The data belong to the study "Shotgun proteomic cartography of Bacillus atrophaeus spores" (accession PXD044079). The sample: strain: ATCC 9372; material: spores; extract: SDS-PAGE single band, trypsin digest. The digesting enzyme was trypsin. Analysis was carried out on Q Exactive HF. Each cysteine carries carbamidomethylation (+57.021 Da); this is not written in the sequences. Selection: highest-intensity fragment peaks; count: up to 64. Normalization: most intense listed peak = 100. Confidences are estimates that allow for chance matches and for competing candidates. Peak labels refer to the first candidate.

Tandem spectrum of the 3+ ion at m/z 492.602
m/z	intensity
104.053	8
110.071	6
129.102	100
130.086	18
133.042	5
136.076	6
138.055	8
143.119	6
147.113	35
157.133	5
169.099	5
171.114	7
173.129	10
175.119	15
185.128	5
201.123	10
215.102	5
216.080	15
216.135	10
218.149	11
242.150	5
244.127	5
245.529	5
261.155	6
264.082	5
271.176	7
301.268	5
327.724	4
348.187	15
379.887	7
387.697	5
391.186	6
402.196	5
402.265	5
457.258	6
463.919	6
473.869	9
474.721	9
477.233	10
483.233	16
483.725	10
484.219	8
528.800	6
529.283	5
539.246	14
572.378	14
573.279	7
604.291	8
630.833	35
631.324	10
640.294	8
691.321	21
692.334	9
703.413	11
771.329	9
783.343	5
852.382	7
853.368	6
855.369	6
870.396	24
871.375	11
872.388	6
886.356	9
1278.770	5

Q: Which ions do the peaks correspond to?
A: y1 at 147.11, y2 at 218.15, y4 at 402.27, y6 at 572.38, y7 at 703.41, y12 2+ at 630.83, b2 at 216.14, b4 at 402.20, b11 2+ at 573.28, y1-H2O at 129.10, y1-NH3 at 130.09, y2-NH3 at 201.12, y10-H2O 2+ at 528.80, y10-NH3 2+ at 529.28, internal-GIA at 242.15, imm(M) at 104.05

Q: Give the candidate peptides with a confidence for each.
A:
1) SKADQDKMGIALAK (confident)

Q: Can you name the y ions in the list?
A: y1, y2, y4, y6, y7 and y12.